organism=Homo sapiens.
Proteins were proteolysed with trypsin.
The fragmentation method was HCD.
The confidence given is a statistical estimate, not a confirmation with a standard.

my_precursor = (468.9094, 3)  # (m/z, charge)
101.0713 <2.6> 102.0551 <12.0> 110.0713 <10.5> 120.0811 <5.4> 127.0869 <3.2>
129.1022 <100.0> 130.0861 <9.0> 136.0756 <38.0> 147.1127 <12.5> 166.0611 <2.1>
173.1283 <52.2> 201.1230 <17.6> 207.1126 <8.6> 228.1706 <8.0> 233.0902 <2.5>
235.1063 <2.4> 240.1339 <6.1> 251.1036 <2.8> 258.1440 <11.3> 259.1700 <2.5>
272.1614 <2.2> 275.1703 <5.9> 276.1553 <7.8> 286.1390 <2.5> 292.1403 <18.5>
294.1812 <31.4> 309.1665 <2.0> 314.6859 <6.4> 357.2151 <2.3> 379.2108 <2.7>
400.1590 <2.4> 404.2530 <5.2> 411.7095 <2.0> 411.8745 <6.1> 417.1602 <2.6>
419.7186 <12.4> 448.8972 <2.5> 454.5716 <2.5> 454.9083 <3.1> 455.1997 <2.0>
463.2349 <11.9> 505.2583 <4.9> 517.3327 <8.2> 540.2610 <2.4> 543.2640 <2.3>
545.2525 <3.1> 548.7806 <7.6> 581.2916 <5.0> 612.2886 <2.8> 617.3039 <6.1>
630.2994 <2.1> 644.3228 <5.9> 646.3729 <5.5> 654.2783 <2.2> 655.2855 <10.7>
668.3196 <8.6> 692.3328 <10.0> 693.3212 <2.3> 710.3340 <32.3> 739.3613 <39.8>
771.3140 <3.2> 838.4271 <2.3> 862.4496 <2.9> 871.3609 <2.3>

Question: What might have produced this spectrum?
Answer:
  (carb)-KHYASEEIKEK | 99%

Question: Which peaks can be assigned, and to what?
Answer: 147.11 y1, 276.16 y2, 404.25 y3, 517.33 y4, 259.17 y4^2, 646.37 y5, 862.45 y7, 548.78 y9^2, 617.30 y10^2, 411.87 y10^3, 309.17 b2, 543.26 b4, 630.30 b5, 129.10 y1-18, 130.09 y1-17, 258.14 y2-18, 314.69 y5-18^2, 379.21 y6-18^2, 540.26 y9-17^2, 292.14 b2-17, 455.20 b3-17, 612.29 b5-18, 871.36 b7-17, 463.23 p-17^3, 417.16 int ASEE, 102.06 imm E, 110.07 imm H, 136.08 imm Y